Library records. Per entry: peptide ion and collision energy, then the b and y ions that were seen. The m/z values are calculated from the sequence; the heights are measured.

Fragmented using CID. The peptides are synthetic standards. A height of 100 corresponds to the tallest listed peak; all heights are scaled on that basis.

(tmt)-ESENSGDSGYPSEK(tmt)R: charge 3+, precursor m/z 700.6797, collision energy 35
266.692	14	y2++
331.213	2	y3++
359.213	3	b1
374.729	2	y4++
423.256	6	y5++
446.245	6	b2
504.787	2	y6++
532.377	6	y2
533.298	100	y7++
575.287	6	b3
576.814	74	y8++
634.328	5	y9++
661.419	5	y3
662.838	8	y10++
689.330	10	b4
706.354	1	y11++
748.451	2	y4
763.376	5	y12++
776.362	5	b5
827.897	6	y13++
833.384	2	b6
845.504	7	y5
871.413	8	y14++
948.411	29	b7
963.460	20	b14++
1008.568	1	y6
1035.443	34	b8
1065.589	3	y7
1092.464	4	b9
1152.621	1	y8
1255.528	3	b10
1568.655	2	b13

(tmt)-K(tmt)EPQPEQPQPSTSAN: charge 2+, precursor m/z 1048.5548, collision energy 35
576.262	28	y6
587.428	14	b1
648.372	15	b7++
696.898	3	b8++
716.471	36	b2
760.927	38	b9++
801.374	30	y8
809.454	2	b10++
813.523	2	b3
852.970	8	b11++
903.494	7	b12++
929.432	11	y9
941.582	67	b4
947.010	8	b13++
982.528	15	b14++
1155.528	19	y11
1167.677	33	b6
1295.736	100	b7
1380.639	10	y13
1392.789	2	b8
1509.682	1	y14
1520.847	52	b9

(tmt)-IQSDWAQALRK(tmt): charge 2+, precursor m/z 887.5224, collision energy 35
343.254	15	b1
376.276	24	y1
471.313	12	b2
532.377	6	y2
551.340	47	y7++
558.345	7	b3
608.854	2	y8++
645.461	6	y3
652.370	2	y9++
673.372	100	b4
699.888	19	b10++
716.498	17	y4
844.557	12	y5
859.451	17	b5
915.594	11	y6
930.488	9	b6
1058.547	9	b7
1101.673	100	y7
1129.584	7	b8
1216.700	9	y8
1242.668	5	b9
1303.732	18	y9
1398.769	12	b10
1431.791	20	y10

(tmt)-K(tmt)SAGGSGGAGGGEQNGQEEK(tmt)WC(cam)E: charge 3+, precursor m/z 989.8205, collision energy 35
308.091	3	y2
337.734	1	b2++
373.252	3	b3++
401.763	2	b4++
430.274	5	b5++
473.790	5	b6++
494.170	8	y3
502.300	12	b7++
530.811	19	b8++
566.330	27	b9++
587.428	15	b1
594.841	21	b10++
619.290	1	y7++
623.351	26	b11++
647.800	3	y8++
651.862	17	b12++
674.460	9	b2
704.822	5	y9++
716.383	83	b13++
745.497	11	b3
768.851	3	y10++
780.413	45	b14++
802.519	14	b4
833.372	7	y11++
837.434	100	b15++
851.428	50	y4
859.540	14	b5
861.883	7	y12++
865.945	36	b16++
890.394	7	y13++
918.905	10	y14++
929.974	70	b17++
946.572	22	b6
954.423	11	y15++
980.471	18	y5
994.495	6	b18++
1003.594	12	b7
1011.445	3	y17++
1059.017	47	b19++
1060.615	26	b8
1083.471	2	y19++
1109.513	49	y6
1111.982	10	y20++
1131.652	40	b9
1147.501	4	y21++
1188.674	21	b10
1191.017	4	y22++
1237.572	51	y7
1245.695	18	b11
1294.594	51	y8
1302.717	10	b12
1330.685	21	b21++
1408.636	32	y9
1410.701	9	b22++
1431.759	21	b13
1536.695	8	y10
1559.818	8	b14
1665.738	1	y11
1673.861	5	b15
1722.759	3	y12
1730.882	2	b16
1779.781	1	y13
1836.802	4	y14
1858.941	1	b17
1907.839	1	y15

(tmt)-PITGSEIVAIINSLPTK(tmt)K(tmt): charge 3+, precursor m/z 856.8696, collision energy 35
376.276	5	y1
440.307	6	b2
466.321	23	y4++
522.863	7	y5++
541.355	5	b3
566.379	4	y6++
598.376	3	b4
623.400	6	y7++
679.942	7	y8++
685.408	3	b5
733.534	3	y2
736.484	3	y9++
772.003	5	y10++
814.451	28	b6
821.537	4	y11++
834.581	3	y3
878.079	3	y12++
927.535	29	b7
931.634	100	y4
942.600	2	y13++
986.116	2	y14++
1014.627	7	y15++
1026.603	16	b8
1044.718	11	y5
1065.151	5	y16++
1097.167	2	b17++
1097.640	39	b9
1121.693	2	y17++
1131.750	12	y6
1210.724	17	b10
1245.793	19	y7
1323.808	5	b11
1358.877	9	y8
1437.851	2	b12
1471.961	2	y9
1524.883	2	b13
1542.998	2	y10
1637.968	1	b14

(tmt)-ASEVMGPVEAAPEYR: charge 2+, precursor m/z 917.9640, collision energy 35
301.207	15	b1
338.182	54	y2
388.239	20	b2
467.225	2	y3
516.261	2	y9++
517.282	100	b3
564.278	36	y4
610.292	1	y11++
616.350	91	b4
635.315	17	y5
659.827	10	y12++
706.352	99	y6
747.391	69	b5
767.864	3	y14++
804.412	56	b6
835.394	17	y7
901.465	18	b7
934.463	7	y8
1000.534	11	b8
1031.516	24	y9
1088.537	56	y10
1129.576	33	b9
1200.613	24	b10
1219.578	29	y11
1271.650	38	b11
1318.646	16	y12
1447.689	4	y13
1497.746	13	b13
1534.721	4	y14
1660.809	6	b14

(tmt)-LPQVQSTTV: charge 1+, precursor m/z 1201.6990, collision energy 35
343.254	8	b1
440.307	2	b2
535.272	3	y5
568.366	28	b3
634.341	4	y6
667.434	45	b4
795.493	64	b5
859.452	100	y8
882.525	40	b6
983.572	56	b7
1084.620	56	b8

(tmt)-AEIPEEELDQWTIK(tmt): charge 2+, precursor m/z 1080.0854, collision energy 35
301.207	2	b1
376.276	18	y1
430.250	65	b2
489.360	11	y2
543.334	56	b3
590.407	19	y3
640.387	2	b4
769.429	12	b5
776.487	16	y4
808.922	2	y11++
865.464	1	y12++
898.472	14	b6
904.545	52	y5
1019.572	13	y6
1027.515	18	b7
1132.656	14	y7
1140.599	11	b8
1255.625	66	b9
1261.699	14	y8
1383.684	15	b10
1390.742	11	y9
1519.784	3	y10
1569.763	9	b11
1616.837	100	y11
1670.811	5	b12
1729.921	11	y12
1783.895	6	b13
1858.964	4	y13